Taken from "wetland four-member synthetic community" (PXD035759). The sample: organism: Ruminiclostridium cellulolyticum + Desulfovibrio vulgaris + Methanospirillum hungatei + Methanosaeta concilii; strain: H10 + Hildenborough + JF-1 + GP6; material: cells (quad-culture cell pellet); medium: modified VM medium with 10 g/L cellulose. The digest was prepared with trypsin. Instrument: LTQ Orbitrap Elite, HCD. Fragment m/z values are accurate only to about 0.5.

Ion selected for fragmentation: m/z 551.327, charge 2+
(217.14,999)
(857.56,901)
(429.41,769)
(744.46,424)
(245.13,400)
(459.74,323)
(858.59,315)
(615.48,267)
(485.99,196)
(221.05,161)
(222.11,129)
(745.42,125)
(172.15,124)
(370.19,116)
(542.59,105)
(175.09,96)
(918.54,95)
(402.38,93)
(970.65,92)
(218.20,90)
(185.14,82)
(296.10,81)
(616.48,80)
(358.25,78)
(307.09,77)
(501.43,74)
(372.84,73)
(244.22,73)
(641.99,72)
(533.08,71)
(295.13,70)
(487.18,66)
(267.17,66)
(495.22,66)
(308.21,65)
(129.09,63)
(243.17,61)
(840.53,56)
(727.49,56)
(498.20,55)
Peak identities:
y1: 175.09
a2: 217.14
b2: 245.13
b3: 358.25
y6++: 372.84
y3: 402.38
y7++: 429.41
y8++: 485.99
y4: 501.43
parent-H2O++: 542.59
y5: 615.48
y5 M+1: 616.48
y6-NH3: 727.49
y6: 744.46
y6 M+1: 745.42
y7-NH3: 840.53
y7: 857.56
y7 M+1: 858.59
y8: 970.65
Sequences that fit:
1. MILENVKVR 0.99
Modified residues: none | Chemical formula: C48H88N14O13S | Calculated monoisotopic mass: 1100.6376 Da | Intensity explained: 72% | Cleavages seen: 7 of 8 | Source protein: Uncharacterized protein (Ccel_0402, B8I5X0) | Location: 255-263 | Precursor neutral mass: 1100.639 Da | Order not shown by the fragments: K7-V8